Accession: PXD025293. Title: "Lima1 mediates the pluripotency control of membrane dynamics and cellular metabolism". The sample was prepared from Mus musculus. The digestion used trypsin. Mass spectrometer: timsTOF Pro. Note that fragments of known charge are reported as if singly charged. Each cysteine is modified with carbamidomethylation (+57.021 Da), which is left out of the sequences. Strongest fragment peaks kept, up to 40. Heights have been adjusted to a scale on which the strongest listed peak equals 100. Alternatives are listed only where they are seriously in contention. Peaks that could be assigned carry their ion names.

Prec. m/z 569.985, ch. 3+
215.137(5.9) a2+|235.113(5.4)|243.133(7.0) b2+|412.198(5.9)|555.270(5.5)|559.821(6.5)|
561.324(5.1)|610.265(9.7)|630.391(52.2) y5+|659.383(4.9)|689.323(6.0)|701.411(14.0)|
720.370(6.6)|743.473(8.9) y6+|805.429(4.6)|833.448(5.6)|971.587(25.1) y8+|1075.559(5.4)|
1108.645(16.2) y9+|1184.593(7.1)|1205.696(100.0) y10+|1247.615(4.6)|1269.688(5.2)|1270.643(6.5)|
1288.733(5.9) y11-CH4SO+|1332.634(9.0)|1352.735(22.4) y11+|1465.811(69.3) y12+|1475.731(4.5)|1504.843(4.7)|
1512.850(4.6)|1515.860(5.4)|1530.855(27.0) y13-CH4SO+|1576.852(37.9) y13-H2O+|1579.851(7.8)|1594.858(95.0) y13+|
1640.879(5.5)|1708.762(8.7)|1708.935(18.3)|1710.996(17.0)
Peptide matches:
* IELM[+15.9949]PHDLITQLLR, 99%
Chemical formula: C76H130N20O22S
Monoisotopic mass: 1706.9389 Da
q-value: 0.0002
From protein: Gamma-tubulin complex component 2 (Tubgcp2, Q921G8)
Residues: 575-588
Observed mass: 1706.933 Da
Order taken from the database: D7-L8, T10-R14